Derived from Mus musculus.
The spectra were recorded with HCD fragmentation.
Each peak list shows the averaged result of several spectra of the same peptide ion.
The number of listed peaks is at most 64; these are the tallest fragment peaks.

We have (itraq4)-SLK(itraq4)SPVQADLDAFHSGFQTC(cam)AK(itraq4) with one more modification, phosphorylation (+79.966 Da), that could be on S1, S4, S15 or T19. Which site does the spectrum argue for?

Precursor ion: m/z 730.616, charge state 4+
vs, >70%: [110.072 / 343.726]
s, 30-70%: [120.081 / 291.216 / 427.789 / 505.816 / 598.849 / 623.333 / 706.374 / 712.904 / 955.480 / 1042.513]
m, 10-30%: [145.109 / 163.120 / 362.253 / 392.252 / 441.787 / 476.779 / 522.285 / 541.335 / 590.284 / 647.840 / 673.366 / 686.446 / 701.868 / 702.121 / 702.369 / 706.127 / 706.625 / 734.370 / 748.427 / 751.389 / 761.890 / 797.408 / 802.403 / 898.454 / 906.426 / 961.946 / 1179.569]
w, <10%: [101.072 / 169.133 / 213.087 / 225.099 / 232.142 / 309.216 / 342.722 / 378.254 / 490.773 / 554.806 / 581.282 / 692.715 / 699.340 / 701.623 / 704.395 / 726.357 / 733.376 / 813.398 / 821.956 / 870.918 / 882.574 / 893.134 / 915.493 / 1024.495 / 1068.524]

(itraq4)-SLK(itraq4)S(ph)PVQADLDAFHSGFQTC(cam)AK(itraq4), with S4 as the site. There is a fit between b1 at 232.142 and b3++ at 309.216 and S4, and none between b1 at 232.142 and b3++ at 309.216 and S1. When tested against y9++ at 590.284, b11++ at 761.890 and y8 at 1042.513, the placement at S4 holds and the placement at S15 does not. It is S4, and not T19, that fits y4 at 623.333, y7 at 955.480 and y8 at 1042.513.

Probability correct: 98%
Assigned peaks: 101.072 -> immonium Q | 110.072 -> immonium H | 120.081 -> immonium F | 145.109 -> whole tag | 225.099 -> internal HS | 232.142 -> b1 | 291.216 -> y1 | 309.216 -> b3++ | 343.726 -> b4-H3PO4++ | 362.253 -> y2 | 392.252 -> b5-H3PO4++ | 441.787 -> b6-H3PO4++ | 490.773 -> b6++ | 505.816 -> b7-H3PO4++ | 522.285 -> y3 | 541.335 -> b8-H3PO4++ | 554.806 -> b7++ | 581.282 -> y9-H2O++ | 590.284 -> y9++ | 598.849 -> b9-H3PO4++ | 623.333 -> y4 | 647.840 -> b9++ | 686.446 -> b4-H3PO4 | 699.340 -> y11++ | 706.127 -> precursor-H3PO4++++ | 706.374 -> precursor-H3PO4++++ iso1 | 706.625 -> precursor-H3PO4++++ iso2 | 712.904 -> b11-H3PO4++ | 726.357 -> precursor-NH3++++ | 733.376 -> y5-H2O | 734.370 -> y5-NH3 | 748.427 -> b12-H3PO4++ | 751.389 -> y5 | 761.890 -> b11++ | 797.408 -> b12++ | 813.398 -> y13++ | 821.956 -> b13-H3PO4++ | 882.574 -> b6-H3PO4 | 898.454 -> y6 | 906.426 -> y15++ | 955.480 -> y7 | 961.946 -> y16-NH3++ | 1024.495 -> y8-H2O | 1042.513 -> y8 | 1068.524 -> y18++ | 1179.569 -> y9